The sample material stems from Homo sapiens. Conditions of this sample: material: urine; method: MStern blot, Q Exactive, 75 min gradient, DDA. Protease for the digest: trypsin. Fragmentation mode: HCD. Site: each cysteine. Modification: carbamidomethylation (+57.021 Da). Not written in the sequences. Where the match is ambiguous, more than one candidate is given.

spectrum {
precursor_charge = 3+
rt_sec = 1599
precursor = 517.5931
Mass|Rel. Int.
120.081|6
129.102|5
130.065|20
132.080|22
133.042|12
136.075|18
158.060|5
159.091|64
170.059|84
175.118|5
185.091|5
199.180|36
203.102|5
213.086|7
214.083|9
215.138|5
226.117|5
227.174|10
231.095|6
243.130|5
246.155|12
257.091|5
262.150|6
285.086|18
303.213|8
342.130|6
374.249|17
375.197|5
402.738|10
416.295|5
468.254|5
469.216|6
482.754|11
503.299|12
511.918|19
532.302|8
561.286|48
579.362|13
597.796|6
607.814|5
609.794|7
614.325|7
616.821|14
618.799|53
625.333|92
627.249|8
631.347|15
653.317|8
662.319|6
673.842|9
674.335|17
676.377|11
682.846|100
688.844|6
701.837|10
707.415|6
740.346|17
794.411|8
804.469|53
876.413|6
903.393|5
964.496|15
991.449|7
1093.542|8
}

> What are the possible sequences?
WDGERLYQEARK [0.99]

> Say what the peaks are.
y2 at 303.213; y3 at 374.249; y5 at 631.347; y6 at 794.411; y8(2+) at 532.302; y10(2+) at 625.333; y11(2+) at 682.846; y1-H2O at 129.102; y5-NH3 at 614.325; y10-NH3(2+) at 616.821; y11-H2O(2+) at 673.842; y11-NH3(2+) at 674.335; b5-NH3 at 627.249; b7-NH3 at 903.393; parent-NH3(3+) at 511.918; imm. Y at 136.075; imm. W at 159.091

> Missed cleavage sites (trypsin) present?
The enzyme failed to cut after R5 and R11, giving a count of 2.